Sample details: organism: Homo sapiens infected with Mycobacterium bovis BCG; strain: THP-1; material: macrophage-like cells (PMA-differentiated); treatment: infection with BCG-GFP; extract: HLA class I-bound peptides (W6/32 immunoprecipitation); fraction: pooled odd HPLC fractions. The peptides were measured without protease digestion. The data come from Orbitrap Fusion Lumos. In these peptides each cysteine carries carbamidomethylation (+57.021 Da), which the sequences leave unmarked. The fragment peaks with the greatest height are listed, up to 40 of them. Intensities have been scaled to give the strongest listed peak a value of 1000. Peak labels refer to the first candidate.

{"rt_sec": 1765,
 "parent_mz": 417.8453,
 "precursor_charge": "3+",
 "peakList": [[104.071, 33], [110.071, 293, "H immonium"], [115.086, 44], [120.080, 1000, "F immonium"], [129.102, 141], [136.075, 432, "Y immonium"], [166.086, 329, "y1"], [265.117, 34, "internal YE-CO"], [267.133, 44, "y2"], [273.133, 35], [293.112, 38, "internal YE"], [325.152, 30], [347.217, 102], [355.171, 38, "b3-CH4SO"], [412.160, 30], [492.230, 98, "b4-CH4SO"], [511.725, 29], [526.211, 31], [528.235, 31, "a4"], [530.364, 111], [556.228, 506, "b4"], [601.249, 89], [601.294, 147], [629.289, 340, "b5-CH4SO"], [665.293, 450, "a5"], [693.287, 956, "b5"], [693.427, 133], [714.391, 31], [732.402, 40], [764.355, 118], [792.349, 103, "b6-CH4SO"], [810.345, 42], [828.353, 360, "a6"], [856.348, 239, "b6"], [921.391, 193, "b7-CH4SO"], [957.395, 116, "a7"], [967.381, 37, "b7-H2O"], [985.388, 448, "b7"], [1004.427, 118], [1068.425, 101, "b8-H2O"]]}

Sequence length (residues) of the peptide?
The peptide has 9 residues.

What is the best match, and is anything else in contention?
M(+15.99)DRHHYETF, 0.99

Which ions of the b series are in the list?
b4, b5, b6 and b7.